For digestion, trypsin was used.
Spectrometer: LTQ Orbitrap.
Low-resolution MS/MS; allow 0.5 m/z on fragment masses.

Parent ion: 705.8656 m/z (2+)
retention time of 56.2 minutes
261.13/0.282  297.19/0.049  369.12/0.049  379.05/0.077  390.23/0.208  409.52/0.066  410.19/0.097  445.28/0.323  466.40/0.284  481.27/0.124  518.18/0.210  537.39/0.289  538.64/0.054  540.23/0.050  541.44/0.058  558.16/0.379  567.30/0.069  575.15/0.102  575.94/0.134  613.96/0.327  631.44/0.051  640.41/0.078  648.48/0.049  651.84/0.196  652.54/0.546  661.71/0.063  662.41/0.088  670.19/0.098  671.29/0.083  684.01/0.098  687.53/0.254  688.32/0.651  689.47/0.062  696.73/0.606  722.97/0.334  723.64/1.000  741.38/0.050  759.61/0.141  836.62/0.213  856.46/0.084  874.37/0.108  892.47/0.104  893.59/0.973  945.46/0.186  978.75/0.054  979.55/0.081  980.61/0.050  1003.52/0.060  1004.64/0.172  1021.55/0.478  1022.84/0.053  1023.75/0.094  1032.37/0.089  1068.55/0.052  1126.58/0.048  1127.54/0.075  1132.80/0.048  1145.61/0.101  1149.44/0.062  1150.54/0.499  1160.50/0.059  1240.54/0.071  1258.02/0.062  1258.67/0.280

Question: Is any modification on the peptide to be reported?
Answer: Yes. Present: a heavy SILAC label on K13.

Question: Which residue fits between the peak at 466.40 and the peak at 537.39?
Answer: The residue matching the gap of 70.99 is alanine (A), residue mass 71.04.

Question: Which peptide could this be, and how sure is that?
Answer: MEEQGLADASLLK[+6.0201], very strong

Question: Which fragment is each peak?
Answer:
ion	m/z
y7	723.64
y9	893.59
b6	688.32
precursor-H2O^2	696.73
y6	652.54
y11	1150.54
y10	1021.55
b5-NH3	558.16
y5	537.39
y4	466.40
b2	261.13
b12	1258.67
y8	836.62
b4	518.18
b3	390.23
b9	945.46
y10-NH3	1004.64
y11^2	575.94
b8	874.37
b5	575.15
b11	1145.61
b10	1032.37
b8-H2O	856.46
y12^2	640.41
b11-H2O	1127.54
b12-H2O	1240.54
b6 M+1	689.47
y12-H2O^2	631.44
b7-H2O	741.38
y11-H2O	1132.80

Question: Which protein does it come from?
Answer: Ataxin-10 (Atxn10, P28658), residues 439 to 451.

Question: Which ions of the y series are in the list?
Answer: y4, y5, y6, y7, y8, y9, y10, y11 and y12.

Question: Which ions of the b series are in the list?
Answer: b2, b3, b4, b5, b6, b8, b9, b10, b11 and b12.

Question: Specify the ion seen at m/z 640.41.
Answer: m/z 640.41 represents y12^2, namely the last 12 residues (EEQGLADASLLK), charge 2+.